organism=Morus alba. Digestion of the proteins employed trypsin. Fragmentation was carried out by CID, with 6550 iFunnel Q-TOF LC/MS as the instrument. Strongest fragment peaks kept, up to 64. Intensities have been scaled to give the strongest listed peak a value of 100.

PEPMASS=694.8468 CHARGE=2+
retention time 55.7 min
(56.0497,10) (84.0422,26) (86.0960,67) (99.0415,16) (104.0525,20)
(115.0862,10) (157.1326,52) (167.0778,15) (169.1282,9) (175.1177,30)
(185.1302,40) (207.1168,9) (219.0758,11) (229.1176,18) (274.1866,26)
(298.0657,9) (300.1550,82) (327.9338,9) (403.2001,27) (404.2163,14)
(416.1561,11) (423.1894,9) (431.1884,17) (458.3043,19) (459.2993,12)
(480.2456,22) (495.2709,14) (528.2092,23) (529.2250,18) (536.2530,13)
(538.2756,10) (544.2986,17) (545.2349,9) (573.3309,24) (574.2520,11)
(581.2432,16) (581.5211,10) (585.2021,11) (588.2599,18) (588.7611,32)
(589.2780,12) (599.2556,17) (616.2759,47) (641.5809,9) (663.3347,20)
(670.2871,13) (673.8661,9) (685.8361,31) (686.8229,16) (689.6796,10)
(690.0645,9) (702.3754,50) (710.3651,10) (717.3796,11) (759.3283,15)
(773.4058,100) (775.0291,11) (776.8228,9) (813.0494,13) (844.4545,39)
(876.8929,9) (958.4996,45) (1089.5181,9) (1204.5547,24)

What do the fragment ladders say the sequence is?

Precursor: m/z 694.8468; charge: 2+; neutral mass: 1387.679 Da.

y series (read from the C-terminus; start 19.018, water plus a proton):
y1 175.1177: +156.0999 = R
y2 274.1866: +99.0689 = V
y4 458.3043: +184.1177 = a gap consistent with A + L/I
y5 573.3309: +115.0266 = D
y6 702.3754: +129.0445 = E
y7 773.4058: +71.0304 = A
y8 844.4545: +71.0487 = A
y9 958.4996: +114.0451 = N
y11 1204.5547: +246.0551 = a gap consistent with D + M
Intact peptide (MH+) less the final y ion: 184.13 = a gap consistent with A + L/I

b series, reading in from the N-terminus, initial value a proton (1.007):
b2 185.1302: +184.1229 = a gap consistent with A + L/I
b3 300.1550: +115.0248 = D
b4 431.1884: +131.0334 = M
b5 545.2349: +114.0465 = N
b6 616.2759: +71.0410 = A

That gives <gap 184.1229>DMNAAED<gap 184.1177>VR; these steps do not settle the rest.

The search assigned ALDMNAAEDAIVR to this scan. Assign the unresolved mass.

The gap of 184.1229 is AL, calculated 184.121.
The gap of 184.1177 is AI, calculated 184.121.
The peptide's calculated mass is 1387.677 Da.

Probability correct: 99%
Peak labels: 175.1177: y(1), 274.1866: y(2), 458.3043: y(4), 573.3309: y(5), 702.3754: y(6), 773.4058: y(7), 844.4545: y(8), 958.4996: y(9), 1089.5181: y(10), 1204.5547: y(11), 185.1302: b(2), 300.1550: b(3), 431.1884: b(4), 545.2349: b(5), 616.2759: b(6), 536.2530: y(10)-H2O^2, 528.2092: b(5)-NH3, 599.2556: b(6)-NH3, 670.2871: b(7)-NH3, 157.1326: a(2), 403.2001: a(4), 685.8361: precursor-H2O^2, 229.1176: LD internal, 86.0960: imm(L/I), 104.0525: imm(M)